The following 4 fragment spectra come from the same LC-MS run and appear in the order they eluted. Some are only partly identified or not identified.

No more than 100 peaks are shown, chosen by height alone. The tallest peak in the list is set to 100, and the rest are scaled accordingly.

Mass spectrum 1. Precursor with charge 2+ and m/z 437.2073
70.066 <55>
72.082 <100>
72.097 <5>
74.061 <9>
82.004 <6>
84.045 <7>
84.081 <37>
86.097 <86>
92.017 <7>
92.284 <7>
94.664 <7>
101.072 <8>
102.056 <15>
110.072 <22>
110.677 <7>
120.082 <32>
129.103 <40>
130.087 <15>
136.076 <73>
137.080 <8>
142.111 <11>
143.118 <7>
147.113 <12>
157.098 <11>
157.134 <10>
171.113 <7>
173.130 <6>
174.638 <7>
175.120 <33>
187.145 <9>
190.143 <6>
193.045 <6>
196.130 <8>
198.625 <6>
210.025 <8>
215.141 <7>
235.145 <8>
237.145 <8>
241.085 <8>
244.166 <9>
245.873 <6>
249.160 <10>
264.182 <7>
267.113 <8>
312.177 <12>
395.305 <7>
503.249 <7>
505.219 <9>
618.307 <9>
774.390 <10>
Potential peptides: unknown

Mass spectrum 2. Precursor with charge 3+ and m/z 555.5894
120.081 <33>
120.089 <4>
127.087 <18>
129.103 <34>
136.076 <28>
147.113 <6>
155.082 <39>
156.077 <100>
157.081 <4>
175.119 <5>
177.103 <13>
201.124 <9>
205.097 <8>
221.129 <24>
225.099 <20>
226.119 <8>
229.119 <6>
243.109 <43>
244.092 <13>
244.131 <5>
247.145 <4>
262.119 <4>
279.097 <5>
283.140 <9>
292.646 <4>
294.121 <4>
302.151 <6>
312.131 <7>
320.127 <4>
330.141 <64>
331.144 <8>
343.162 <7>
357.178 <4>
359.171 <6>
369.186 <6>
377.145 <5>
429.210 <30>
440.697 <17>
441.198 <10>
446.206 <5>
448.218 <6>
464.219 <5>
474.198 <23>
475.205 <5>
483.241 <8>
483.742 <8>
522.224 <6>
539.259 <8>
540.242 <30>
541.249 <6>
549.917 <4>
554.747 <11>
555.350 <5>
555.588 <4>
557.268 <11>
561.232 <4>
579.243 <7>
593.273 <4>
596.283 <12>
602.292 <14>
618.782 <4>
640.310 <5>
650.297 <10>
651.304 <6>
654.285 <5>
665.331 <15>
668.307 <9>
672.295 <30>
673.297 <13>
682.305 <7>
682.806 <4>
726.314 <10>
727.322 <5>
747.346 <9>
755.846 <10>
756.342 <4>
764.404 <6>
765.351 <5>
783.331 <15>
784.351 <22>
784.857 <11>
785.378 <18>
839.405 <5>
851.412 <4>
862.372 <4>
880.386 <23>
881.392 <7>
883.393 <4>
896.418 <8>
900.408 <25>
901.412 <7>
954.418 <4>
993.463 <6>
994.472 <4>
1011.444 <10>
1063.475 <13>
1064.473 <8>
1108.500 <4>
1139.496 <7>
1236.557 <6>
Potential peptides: no confident match

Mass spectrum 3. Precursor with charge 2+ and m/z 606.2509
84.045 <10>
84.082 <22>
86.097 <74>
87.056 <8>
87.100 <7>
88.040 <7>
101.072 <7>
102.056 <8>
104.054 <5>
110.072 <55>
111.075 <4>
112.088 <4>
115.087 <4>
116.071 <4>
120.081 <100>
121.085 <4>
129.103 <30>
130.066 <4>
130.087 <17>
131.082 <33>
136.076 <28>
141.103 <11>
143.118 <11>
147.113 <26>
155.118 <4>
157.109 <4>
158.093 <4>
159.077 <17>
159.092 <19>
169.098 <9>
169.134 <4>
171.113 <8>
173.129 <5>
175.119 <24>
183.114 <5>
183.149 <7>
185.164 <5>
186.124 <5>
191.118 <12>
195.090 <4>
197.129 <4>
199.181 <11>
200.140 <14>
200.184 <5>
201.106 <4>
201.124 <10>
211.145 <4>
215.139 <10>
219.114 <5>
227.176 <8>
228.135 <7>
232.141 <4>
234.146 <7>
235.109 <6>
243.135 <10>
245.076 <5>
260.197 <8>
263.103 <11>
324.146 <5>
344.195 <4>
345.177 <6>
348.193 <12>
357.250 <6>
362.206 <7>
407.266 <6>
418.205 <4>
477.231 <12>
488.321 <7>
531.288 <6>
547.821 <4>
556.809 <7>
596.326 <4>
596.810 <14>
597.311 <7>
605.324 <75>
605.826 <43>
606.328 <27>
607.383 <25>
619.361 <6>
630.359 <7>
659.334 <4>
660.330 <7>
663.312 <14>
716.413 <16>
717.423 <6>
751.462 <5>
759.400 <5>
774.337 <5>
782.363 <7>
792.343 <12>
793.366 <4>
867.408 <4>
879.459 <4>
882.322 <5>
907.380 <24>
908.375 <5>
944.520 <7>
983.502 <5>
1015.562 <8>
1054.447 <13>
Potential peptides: no confident match

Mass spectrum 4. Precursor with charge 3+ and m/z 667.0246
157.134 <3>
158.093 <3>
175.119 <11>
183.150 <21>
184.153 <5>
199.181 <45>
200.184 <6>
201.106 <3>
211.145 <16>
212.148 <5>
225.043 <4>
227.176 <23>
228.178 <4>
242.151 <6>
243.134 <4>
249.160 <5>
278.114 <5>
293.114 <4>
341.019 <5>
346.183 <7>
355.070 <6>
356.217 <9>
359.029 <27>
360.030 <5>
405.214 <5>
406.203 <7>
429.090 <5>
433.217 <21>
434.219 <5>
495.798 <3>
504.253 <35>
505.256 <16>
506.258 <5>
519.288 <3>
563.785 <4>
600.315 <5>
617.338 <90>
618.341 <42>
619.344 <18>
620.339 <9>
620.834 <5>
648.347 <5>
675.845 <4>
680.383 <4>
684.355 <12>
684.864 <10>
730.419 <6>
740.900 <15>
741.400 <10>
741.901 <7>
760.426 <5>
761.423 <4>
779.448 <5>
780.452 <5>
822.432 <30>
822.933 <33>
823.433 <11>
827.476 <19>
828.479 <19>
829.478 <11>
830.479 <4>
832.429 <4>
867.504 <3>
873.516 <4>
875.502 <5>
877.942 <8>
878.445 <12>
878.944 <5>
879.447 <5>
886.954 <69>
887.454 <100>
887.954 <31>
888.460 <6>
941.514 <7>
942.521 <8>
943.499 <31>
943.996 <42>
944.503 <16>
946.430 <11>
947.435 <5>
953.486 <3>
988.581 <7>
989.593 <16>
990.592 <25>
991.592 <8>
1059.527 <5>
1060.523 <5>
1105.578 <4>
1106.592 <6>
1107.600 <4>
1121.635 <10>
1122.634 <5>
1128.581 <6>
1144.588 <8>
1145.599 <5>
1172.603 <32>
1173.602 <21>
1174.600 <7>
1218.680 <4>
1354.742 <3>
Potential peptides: none found

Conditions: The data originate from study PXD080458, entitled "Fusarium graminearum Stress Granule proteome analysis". The origin of the sample is Fusarium graminearum. Sample details: extract: stress granule-enriched fraction. Digestion was done with trypsin. Spectra were acquired on Q Exactive.